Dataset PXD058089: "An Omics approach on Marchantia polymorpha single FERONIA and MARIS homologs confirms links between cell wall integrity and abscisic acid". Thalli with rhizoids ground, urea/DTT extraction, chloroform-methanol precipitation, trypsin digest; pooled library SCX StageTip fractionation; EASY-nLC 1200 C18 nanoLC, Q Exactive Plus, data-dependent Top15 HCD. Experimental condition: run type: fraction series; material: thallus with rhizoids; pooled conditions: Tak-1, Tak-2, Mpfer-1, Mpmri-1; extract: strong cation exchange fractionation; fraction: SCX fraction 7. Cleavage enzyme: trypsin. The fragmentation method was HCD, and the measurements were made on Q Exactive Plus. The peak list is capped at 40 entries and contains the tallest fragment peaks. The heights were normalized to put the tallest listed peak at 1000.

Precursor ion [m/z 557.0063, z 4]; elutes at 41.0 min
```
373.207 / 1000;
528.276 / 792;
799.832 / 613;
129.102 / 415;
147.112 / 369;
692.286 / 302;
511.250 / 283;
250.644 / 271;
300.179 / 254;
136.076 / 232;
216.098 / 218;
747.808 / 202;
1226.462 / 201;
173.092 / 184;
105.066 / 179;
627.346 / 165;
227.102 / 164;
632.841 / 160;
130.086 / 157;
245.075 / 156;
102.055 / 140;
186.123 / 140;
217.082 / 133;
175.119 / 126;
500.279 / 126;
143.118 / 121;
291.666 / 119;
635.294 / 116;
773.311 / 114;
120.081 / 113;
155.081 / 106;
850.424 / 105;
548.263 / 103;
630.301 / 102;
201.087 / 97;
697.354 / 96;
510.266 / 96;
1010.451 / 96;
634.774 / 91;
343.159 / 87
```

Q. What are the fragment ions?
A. {"102.055": "Imm-E", "120.081": "Imm-F", "129.102": "y1-H2O", "130.086": "y1-NH3", "147.112": "y1", "186.123": "b2", "216.098": "int SQ", "217.082": "int DE-CO", "227.102": "int PE", "245.075": "int DE", "343.159": "int ENV", "373.207": "y3", "500.279": "a5", "510.266": "b5-H2O", "511.250": "b5-NH3", "528.276": "b5", "627.346": "b6", "634.774": "y10++", "635.294": "y5", "692.286": "y11++", "697.354": "b7-NH3", "747.808": "y12-NH3++", "799.832": "y13++", "850.424": "y7", "1010.451": "y8"}

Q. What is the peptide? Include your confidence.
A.
  GKENVVSQDEEC[Carbamidomethyl]SKFDPEK (99%)